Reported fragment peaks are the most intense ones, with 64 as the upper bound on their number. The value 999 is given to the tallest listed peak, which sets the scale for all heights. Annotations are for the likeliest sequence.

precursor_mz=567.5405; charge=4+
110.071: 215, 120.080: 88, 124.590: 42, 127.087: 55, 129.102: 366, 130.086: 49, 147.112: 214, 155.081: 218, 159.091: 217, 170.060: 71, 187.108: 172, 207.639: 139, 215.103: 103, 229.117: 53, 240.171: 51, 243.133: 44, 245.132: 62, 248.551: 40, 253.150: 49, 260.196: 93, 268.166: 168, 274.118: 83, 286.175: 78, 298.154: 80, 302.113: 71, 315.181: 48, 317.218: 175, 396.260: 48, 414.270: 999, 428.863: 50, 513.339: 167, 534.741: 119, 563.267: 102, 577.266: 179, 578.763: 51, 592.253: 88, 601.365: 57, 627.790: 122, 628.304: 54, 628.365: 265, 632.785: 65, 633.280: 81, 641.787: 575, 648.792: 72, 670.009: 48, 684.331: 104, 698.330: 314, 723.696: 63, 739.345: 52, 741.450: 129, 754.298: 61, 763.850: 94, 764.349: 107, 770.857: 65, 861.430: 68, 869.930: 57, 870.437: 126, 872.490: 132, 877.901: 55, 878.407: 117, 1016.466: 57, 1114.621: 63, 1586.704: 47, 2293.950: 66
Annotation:
147.112	y1
260.196	y2
317.218	y3
414.270	y4
207.639	y4²⁺
513.339	y5
628.365	y6
741.450	y7
872.490	y8
1114.621	y10
869.930	y16²⁺
215.103	b2
1016.466	b9
577.266	b10²⁺
641.787	b11²⁺
698.330	b12²⁺
763.850	b13²⁺
877.901	b15²⁺
129.102	y1-H2O
130.086	y1-NH3
396.260	y4-H2O
861.430	y16-NH3²⁺
632.785	b11-H2O²⁺
633.280	b11-NH3²⁺
187.108	a2
127.087	int PG-CO
155.081	int PG
229.117	int LD
243.133	int EI
245.132	int IM
268.166	int PGL
274.118	int DW-CO
302.113	int DW
315.181	int WK
110.071	H immonium
159.091	W immonium
764.349	b13²⁺ isotope
Sequence: VDWKETAEGHEIMLDVPGLK
Chance of being right: 0.99
Monoisotopic mass: 2266.1304 Da | Error: +1.1 ppm | Stretches of unproven order: V1-D2, W3-K4, E5-G9

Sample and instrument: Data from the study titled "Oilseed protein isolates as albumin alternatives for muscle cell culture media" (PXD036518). Recorded for this sample: organism: Brassica napus; material: rapeseed protein isolate; extract: alkaline extraction, acid precipitation, soluble at pH 7.2, ultrafiltration 3 kDa. enzyme=trypsin. Acquisition: HCD on Orbitrap Exploris 480.